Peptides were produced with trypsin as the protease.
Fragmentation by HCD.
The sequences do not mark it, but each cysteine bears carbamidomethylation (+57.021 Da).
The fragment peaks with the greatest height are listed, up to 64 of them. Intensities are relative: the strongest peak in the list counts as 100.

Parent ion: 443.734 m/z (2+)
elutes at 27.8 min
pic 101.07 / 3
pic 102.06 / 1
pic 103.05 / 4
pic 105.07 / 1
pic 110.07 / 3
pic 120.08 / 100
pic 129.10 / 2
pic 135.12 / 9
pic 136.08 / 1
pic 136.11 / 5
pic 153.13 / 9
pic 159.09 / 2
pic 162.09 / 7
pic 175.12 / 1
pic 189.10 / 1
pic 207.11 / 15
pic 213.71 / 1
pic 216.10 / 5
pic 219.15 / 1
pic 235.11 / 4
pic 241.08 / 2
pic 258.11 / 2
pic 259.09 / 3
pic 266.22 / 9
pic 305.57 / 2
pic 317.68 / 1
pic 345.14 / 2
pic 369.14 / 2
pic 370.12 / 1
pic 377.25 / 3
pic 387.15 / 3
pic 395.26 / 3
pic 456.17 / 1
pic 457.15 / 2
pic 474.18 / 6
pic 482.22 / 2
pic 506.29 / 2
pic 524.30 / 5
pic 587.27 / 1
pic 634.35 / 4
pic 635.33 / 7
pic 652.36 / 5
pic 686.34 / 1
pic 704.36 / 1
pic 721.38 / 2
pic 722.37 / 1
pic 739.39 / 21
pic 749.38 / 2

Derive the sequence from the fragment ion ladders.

The uncharged mass of the precursor at m/z 443.734 (2+) is 885.453 Da.

y ladder from the C-terminus, baseline water + proton = 19.018:
y1 153.13: +134.11 = K(+6.02)
y2 266.22: +113.09 = L/I
y3 395.26: +129.04 = E
y4 524.30: +129.04 = E
y5 652.36: +128.06 = Q
y6 739.39: +87.03 = S
Delta (MH+ - last y): 147.07 = F

The peptide in the match is FSQEEIK[Label:13C(6)], at 885.454 Da by calculation. Note that the steps do not separate L from I.

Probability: 0.99
Fragment ions: {"153.13": "y1", "266.22": "y2", "395.26": "y3", "524.30": "y4", "652.36": "y5", "739.39": "y6", "235.11": "b2", "135.12": "y1-H2O", "136.11": "y1-NH3", "377.25": "y3-H2O", "506.29": "y4-H2O", "634.35": "y5-H2O", "635.33": "y5-NH3", "317.68": "y5-H2O^2", "721.38": "y6-H2O", "207.11": "a2", "216.10": "SQ internal", "241.08": "EE-H2O internal", "258.11": "QE internal", "259.09": "EE internal", "345.14": "SQE internal", "369.14": "QEE-H2O internal", "387.15": "QEE internal", "474.18": "SQEE internal", "101.07": "imm Q", "102.06": "imm E", "120.08": "imm F"}